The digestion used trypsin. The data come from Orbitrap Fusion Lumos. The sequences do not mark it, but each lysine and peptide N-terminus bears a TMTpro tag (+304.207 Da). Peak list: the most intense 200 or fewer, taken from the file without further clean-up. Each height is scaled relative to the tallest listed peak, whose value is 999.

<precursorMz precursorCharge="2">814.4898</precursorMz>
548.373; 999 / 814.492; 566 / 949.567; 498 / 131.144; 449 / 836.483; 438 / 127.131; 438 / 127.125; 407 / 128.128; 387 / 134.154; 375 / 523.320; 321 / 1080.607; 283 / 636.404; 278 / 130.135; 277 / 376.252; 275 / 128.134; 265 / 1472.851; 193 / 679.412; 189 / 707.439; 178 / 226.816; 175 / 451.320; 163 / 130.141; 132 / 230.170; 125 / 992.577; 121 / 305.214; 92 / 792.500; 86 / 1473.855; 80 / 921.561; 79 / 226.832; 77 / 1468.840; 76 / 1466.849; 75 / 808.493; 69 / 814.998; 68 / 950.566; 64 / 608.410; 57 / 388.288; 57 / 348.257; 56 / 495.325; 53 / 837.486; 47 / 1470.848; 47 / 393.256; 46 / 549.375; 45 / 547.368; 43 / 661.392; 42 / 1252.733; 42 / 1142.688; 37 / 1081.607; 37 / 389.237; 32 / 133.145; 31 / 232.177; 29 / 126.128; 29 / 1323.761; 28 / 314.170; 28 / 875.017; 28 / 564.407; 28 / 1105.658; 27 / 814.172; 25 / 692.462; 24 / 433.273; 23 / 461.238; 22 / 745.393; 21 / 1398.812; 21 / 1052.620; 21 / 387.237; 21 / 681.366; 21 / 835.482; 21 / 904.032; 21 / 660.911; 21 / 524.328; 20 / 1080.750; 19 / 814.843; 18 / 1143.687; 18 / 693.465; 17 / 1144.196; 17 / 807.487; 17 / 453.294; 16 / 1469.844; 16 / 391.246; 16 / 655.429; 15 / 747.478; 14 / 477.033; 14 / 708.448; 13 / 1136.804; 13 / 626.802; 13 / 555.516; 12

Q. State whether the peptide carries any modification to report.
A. The answer is no.

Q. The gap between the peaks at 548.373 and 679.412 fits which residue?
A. Observed difference: 131.039. Matching residue: methionine (M). Residue mass: 131.040.

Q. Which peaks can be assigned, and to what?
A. 126.128 (tag reporter); 127.125 (tag reporter); 127.131 (tag reporter); 128.128 (tag reporter); 128.134 (tag reporter); 130.135 (tag reporter); 130.141 (tag reporter); 131.144 (tag reporter); 133.145 (tag reporter); 134.154 (tag reporter); 305.214 (whole tag); 314.170 (IAE internal); 348.257 (a1); 376.252 (b1); 451.320 (y1); 461.238 (FIAE internal); 495.325 (a2); 523.320 (b2); 524.328 (b2 iso1); 548.373 (y2); 549.375 (y2 iso1); 608.410 (a3); 636.404 (b3); 679.412 (y3); 707.439 (b4); 708.448 (b4 iso1); 792.500 (y4); 808.493 (a5); 814.492 (parent^2); 814.998 (parent^2 iso1); 836.483 (b5); 837.486 (b5 iso1); 949.567 (b6); 950.566 (b6 iso1); 992.577 (y6); 1052.620 (a7); 1080.607 (b7); 1081.607 (b7 iso1); 1105.658 (y7); 1252.733 (y8)

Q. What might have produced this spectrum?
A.
- AFIAELMPK | firm

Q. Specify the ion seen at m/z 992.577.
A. m/z 992.577 corresponds to y6, i.e. the last 6 residues (AELMPK), charge 1+.